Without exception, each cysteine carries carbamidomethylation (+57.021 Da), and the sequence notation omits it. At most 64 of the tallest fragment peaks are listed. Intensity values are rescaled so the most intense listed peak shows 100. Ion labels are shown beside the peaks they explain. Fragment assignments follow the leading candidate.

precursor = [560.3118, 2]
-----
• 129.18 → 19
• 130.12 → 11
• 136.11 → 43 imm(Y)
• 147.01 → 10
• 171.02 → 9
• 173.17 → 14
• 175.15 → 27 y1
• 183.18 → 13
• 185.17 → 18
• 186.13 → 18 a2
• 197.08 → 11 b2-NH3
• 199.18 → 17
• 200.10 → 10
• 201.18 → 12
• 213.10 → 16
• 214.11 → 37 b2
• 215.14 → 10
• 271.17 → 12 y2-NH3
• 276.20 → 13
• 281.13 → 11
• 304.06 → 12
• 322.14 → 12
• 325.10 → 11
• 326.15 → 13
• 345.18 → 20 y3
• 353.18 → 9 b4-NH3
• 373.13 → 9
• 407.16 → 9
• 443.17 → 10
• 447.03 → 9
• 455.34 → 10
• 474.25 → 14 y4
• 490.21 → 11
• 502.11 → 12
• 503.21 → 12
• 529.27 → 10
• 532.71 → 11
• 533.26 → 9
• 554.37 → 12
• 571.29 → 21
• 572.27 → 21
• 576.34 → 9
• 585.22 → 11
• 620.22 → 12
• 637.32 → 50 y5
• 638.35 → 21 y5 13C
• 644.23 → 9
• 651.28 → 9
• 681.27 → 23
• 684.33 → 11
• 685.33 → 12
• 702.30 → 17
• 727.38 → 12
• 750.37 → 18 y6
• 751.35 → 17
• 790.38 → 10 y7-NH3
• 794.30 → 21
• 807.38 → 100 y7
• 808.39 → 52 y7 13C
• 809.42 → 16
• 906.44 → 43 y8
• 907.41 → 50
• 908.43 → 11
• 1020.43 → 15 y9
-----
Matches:
1. VNVGIYEGLR (99%)
Chemical formula: C50H82N14O15; Calculated monoisotopic mass: 1118.6084 Da; Error: +0.6 ppm; Matched intensity: 44%; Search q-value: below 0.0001; Protein: Phosphonate ABC transporter, inner membrane subunit (Tery_4996, Q10V14); Location: 165-174; Taxon: Trichodesmium erythraeum; Observed mass: 1118.609 Da; Order not shown by the fragments: G8-L9

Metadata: Species of origin: Trichodesmium erythraeum IMS101. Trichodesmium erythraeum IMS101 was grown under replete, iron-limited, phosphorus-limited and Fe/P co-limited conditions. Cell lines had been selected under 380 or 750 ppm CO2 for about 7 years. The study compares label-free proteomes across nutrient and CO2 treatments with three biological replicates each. Conditions of this sample: strain: IMS101. The digest was prepared with trypsin. The instrument used was Orbitrap Fusion. Fragment tolerance: 0.5 m/z.